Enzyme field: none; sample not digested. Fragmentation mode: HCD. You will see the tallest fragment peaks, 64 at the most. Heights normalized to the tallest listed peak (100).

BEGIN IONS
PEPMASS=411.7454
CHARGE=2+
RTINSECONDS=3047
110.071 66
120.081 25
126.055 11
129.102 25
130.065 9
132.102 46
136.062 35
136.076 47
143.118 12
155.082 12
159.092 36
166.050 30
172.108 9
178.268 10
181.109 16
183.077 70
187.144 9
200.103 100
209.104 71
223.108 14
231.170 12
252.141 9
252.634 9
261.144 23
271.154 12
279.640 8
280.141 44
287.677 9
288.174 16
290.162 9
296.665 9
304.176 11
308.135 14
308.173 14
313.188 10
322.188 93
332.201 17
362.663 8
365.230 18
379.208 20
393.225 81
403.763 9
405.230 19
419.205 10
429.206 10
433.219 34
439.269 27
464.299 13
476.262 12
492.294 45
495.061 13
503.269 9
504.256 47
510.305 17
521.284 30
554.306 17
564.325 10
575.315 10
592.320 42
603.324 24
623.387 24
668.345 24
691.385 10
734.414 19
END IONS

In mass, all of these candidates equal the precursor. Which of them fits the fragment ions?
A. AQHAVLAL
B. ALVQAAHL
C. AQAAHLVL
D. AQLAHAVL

AQLAHAVL (D). Matching b and y ions: 4 for A, 2 for B, 7 for C and 12 for D.

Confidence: very high
Peaks accounted for: H immonium at 110.07, y1 at 132.10, a2 at 172.11, b2-NH3 at 183.08, b2 at 200.10, y2 at 231.17, b5-H2O++ at 252.14, b5-NH3++ at 252.63, b5++ at 261.14, int AHA at 280.14, b6++ at 296.67, int HAV at 308.17, b3 at 313.19, int LAH at 322.19, int AHAV at 379.21, int LAHA at 393.23, y4 at 439.27, b5-H2O at 503.27, b5-NH3 at 504.26, y5 at 510.31, b5 at 521.28, a6 at 564.33, b6 at 592.32, y6 at 623.39, b7 at 691.39, y7-NH3 at 734.41